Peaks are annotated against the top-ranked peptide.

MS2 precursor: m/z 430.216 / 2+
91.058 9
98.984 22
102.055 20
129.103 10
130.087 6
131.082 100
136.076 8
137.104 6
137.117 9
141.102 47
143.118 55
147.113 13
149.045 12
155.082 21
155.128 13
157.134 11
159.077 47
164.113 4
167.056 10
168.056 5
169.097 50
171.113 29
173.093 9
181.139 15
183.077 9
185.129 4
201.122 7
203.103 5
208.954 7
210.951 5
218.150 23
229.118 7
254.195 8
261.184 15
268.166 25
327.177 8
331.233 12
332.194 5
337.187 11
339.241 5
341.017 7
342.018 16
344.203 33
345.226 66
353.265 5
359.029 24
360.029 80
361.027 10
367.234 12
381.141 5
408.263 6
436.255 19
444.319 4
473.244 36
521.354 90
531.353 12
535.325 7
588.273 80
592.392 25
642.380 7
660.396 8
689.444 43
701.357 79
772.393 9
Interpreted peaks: y(1) = 181.139 | y(2) = 344.203 | y(3) = 473.244 | y(4) = 588.273 | y(5) = 701.357 | y(6) = 772.393 | b(2) = 159.077 | y(1)-NH3 = 164.113 | y(2)-NH3 = 327.177 | a(2) = 131.082 | imm(E) = 102.055 | imm(Y) = 136.076
Putative peptide: SALDEYR[+6.0201] (confidence 99%)
Mods: a heavy SILAC label on R7 | Molecular formula: C30[13C]6H56N10O14 | Calculated monoisotopic mass: 858.4179 Da | Explained intensity: 32% | Backbone bonds with an ion: 6 of 6

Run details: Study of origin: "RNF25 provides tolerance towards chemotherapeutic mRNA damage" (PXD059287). The sample analysed here came from Homo sapiens. Experimental condition: strain: HAP1; material: cells; dose: 5 µM; time: 4 hours; extract: diGly (ubiquitin remnant) peptide enrichment. Proteins were cut into peptides with trypsin. Instrument: Q Exactive Plus; fragmentation: HCD.